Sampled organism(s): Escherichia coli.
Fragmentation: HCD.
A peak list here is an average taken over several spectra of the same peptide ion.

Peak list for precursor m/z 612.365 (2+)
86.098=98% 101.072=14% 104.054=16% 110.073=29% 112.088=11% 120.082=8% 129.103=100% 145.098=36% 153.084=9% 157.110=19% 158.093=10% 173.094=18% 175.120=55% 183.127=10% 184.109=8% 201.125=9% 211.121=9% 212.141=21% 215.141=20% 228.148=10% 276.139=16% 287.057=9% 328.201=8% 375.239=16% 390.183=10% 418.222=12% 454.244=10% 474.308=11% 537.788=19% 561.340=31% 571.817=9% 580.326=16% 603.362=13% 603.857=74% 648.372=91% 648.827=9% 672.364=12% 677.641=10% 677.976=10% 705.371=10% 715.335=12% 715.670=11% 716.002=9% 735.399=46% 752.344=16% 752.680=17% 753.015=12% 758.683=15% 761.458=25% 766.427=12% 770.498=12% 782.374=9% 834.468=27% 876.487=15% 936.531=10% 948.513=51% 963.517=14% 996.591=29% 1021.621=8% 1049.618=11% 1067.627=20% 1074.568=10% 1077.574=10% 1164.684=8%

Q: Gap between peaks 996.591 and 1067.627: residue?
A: The two peaks differ by 71.036; this matches alanine (A), residue mass 71.037.

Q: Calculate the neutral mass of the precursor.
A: It comes to 1222.715 Da, via (m/z − 1.00728) × 2.

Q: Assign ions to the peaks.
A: 175.120 y1, 770.498 y7, 996.591 y9, 1067.627 y10, 228.148 b2, 454.244 b4, 766.427 b7, 936.531 b9, 1049.618 b10, 157.110 y1-H2O, 158.093 y1-NH3, 328.201 y3-NH3, 211.121 b2-NH3, 1021.621 a10, 603.362 p-H2O(2+), 603.857 p-NH3(2+), 86.098 imm L/I, 101.072 imm Q, 112.088 imm R-NH3

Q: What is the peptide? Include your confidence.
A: {"RAPEIAQLGLR": "secure"}

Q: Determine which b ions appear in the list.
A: b2, b4, b7, b9 and b10.